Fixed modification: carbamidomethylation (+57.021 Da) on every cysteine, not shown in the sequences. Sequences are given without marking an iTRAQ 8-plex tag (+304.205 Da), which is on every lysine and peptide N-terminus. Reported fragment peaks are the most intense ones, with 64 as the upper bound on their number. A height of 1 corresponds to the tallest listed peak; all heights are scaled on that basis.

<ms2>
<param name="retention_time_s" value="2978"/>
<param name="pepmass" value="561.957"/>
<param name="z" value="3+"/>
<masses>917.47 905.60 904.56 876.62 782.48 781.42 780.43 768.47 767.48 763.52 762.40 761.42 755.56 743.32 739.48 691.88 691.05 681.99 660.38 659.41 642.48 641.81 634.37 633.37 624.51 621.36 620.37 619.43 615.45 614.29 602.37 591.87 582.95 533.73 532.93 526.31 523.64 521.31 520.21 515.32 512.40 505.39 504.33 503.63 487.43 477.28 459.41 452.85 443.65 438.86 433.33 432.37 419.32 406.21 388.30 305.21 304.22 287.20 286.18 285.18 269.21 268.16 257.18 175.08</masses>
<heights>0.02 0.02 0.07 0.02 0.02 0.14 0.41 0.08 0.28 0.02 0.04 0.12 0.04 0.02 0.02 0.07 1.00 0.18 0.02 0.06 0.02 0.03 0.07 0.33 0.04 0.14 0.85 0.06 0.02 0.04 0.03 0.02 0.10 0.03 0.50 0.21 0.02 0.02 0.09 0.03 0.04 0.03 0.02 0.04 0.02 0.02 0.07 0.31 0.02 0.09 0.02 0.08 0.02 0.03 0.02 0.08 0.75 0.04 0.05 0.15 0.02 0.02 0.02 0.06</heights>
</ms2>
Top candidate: TVDFHFLTDER
Estimated probability: 0.99
Could also be: none
PTMs: only the fixed ones; Molecular formula: C69[13C]7H114N19[15N]O23; Calculated monoisotopic mass: 1682.8571 Da; Share of listed intensity explained: 80%; Precursor neutral mass: 1682.849 Da; Order not fixed by the main ion series: none
Peak labels: {"y1": 175.08, "y2": 304.22, "b1": 406.21, "y3": 419.32, "b5++": 452.85, "y7++": 459.41, "a2": 477.28, "b2": 505.39, "y4": 520.21, "y4 M+1": 521.31, "b6++": 526.31, "y8++": 532.93, "b7++": 582.95, "b3-H2O": 602.37, "b3": 620.37, "b3 M+1": 621.36, "y5 or b8++": 633.37, "b9-H2O++": 681.99, "b9++": 691.05, "a4": 739.48, "b10++": 755.56, "b4": 767.48, "b4 M+1": 768.47, "y6": 780.43, "y6 M+1": 781.42, "b5": 904.56, "b5 M+1": 905.60, "y7": 917.47}

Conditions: Material from Rattus rattus was analysed. Experimental condition: material: INS-1E insulinoma cells; strain: INS-1E. Proteins were cut into peptides with trypsin. Fragment spectra were generated by CID and measured on LTQ Orbitrap Velos. Fragment tolerance: 0.5 m/z.